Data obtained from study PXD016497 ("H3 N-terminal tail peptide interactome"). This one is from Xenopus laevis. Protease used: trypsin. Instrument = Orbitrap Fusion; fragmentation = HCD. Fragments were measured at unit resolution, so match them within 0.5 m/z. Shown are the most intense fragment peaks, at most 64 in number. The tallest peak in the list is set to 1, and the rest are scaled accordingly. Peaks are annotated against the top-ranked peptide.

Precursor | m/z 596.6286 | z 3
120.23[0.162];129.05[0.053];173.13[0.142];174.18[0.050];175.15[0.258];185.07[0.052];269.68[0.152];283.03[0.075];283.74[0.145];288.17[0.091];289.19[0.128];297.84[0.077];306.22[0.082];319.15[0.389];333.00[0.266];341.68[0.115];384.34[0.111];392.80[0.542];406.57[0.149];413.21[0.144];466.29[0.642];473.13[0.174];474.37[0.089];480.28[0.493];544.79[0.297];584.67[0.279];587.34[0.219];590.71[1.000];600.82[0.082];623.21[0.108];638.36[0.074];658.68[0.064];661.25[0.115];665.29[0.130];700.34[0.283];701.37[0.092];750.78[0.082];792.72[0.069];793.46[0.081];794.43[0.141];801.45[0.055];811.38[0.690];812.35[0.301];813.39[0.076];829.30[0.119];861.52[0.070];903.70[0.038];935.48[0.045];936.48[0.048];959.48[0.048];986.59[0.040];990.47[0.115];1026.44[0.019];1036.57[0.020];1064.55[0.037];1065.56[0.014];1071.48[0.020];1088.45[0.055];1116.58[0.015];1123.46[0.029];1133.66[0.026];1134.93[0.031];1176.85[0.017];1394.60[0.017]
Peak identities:
y1 +R 175.15
y2 +L 288.17
y4 +GQ 473.13
y5 +N 587.34
y6 +L 700.34
y7 +E 829.30
y9 +FF 1123.46
b2 +AG 129.05
b4 +QR 413.21
b5 2+ +E(+23.96) 283.74
b6 +V 665.29
b6 2+ 333.00
b8 2+ +FF 480.28
b9 +E 1088.45
b9 2+ 544.79
b13 2+ 750.78
b7-H2O 794.43
b9-NH3 1071.48
prec-H2O 3+ 590.71
y6 isotope 701.37
Proposed sequence: AGQREVFFELNGQLR + an aluminium ion in place of three protons (+23.958 Da) (site open)
Probability correct: 90%